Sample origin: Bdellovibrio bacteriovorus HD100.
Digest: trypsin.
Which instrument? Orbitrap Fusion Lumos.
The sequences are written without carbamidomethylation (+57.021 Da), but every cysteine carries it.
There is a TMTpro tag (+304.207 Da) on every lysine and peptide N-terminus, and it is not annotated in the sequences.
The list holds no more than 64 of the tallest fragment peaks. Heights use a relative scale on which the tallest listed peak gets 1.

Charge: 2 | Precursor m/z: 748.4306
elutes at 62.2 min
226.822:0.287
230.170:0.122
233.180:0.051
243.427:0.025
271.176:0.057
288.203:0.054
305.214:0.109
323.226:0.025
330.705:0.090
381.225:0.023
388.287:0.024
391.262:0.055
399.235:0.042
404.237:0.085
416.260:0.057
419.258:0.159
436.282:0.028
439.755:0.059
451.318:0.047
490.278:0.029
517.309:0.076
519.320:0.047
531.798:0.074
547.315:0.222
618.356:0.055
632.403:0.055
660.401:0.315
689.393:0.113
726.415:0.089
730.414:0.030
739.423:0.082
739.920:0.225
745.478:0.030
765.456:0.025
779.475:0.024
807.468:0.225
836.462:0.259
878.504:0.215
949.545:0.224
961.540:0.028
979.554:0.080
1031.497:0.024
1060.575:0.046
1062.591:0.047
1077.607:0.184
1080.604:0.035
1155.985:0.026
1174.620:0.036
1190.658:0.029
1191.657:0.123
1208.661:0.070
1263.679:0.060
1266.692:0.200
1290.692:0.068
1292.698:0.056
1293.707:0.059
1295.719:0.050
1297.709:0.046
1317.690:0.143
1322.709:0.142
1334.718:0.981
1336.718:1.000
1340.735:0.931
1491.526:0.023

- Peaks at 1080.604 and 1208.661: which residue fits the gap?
  The peaks are 128.057 apart, matching glutamine (Q) with residue mass 128.059.

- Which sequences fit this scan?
  NQLFATTQIR - almost certain, 99%

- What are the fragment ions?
  660.401: b3
836.462: y7
739.920: precursor-NH3^2
807.468: b4
949.545: y8
547.315: b2
878.504: b5
1077.607: y9
419.258: b1
689.393: y6
305.214: intact tag
739.423: precursor-H2O^2
979.554: b6
517.309: y4
1208.661: b8
271.176: y2-NH3
416.260: y3
391.262: a1
632.403: a3
618.356: y5
288.203: y2
1062.591: b7-H2O
519.320: a2
1060.575: y9-NH3
399.235: y3-NH3
1080.604: b7
1190.658: b8-H2O
961.540: b6-H2O
779.475: a4

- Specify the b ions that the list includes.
  b1, b2, b3, b4, b5, b6, b7 and b8.

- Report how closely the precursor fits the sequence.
  Using the theoretical m/z of 748.4312, one obtains an error of -0.8 ppm.